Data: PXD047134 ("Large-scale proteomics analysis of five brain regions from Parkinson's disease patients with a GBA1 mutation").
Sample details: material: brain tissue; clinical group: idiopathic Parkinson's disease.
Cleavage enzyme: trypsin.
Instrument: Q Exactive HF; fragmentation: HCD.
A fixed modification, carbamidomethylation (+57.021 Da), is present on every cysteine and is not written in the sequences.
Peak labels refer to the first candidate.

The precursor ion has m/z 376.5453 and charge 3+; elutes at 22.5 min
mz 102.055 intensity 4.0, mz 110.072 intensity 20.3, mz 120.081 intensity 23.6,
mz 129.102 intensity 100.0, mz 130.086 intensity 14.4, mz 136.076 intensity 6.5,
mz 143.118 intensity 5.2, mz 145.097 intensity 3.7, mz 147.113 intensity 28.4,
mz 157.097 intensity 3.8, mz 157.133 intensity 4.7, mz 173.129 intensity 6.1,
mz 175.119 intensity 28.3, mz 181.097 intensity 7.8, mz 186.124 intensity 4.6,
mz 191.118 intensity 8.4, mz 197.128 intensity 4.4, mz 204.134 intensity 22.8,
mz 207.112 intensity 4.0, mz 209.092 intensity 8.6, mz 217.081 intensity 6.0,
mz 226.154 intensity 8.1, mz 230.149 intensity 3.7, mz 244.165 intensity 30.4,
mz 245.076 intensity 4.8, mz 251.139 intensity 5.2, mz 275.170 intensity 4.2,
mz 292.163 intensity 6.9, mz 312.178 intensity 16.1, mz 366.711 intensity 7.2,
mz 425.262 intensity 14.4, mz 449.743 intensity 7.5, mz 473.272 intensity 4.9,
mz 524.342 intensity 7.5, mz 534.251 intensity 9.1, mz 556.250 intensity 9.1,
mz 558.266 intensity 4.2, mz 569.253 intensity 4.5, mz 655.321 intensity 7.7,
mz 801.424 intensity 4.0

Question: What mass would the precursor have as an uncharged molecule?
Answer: Neutral mass = 3 × (m/z − 1.00728) = 1126.614 Da.

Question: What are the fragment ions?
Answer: 147.113 = y1 +K, 244.165 = y2 +P, 801.424 = y7, 449.743 = y8^2 +P, 230.149 = b2 +TK, 251.139 = b5^2 +PSS, 129.102 = y1-H2O, 130.086 = y1-NH3, 226.154 = y2-H2O, 473.272 = y4-NH3, 556.250 = internal-PSSHF, 655.321 = internal-PSSHFV, 110.072 = Imm-H, 120.081 = Imm-F

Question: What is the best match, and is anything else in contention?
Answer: TKPSSHFVPK - 99%

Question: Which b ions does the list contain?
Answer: b2 and b5.

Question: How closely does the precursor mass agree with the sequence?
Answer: Theoretical m/z 376.5451; mass error +0.5 ppm.